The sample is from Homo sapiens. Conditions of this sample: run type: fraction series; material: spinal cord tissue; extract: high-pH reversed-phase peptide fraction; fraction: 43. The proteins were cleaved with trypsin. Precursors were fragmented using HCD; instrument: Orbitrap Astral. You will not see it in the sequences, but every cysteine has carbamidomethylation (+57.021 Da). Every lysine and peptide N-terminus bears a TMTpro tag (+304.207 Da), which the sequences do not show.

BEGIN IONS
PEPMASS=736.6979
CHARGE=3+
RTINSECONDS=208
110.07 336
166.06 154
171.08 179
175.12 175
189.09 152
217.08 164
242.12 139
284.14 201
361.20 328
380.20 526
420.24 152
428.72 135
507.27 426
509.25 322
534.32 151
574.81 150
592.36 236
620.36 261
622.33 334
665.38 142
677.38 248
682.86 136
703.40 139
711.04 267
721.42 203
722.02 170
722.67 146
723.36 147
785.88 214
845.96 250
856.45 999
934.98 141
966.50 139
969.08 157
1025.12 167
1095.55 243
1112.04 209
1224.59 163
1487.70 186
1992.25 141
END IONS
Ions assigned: y1 at 175.12, y4 at 509.25, y5 at 622.33, y6(2+) at 380.20, y7 at 856.45, y7(2+) at 428.72, y13 at 1487.70, b1 at 420.24, b2 at 507.27, b3 at 620.36, b4 at 721.42, b8 at 1095.55, b9 at 1224.59, y14-H2O(2+) at 785.88, b4-H2O at 703.40, a3 at 592.36, int. TS-H2O at 171.08, int. TS at 189.09, int. TD at 217.08, imm. H at 110.07
Putative peptide: N[+0.9840]SITSATDEQPHIGNYR - high
Elemental formula: C87[13C]7H147N25[15N]2O34; Backbone bonds with an ion: 11 of 16; Taxon: Homo sapiens; Order not shown by the fragments: S5-D8, G14-Y16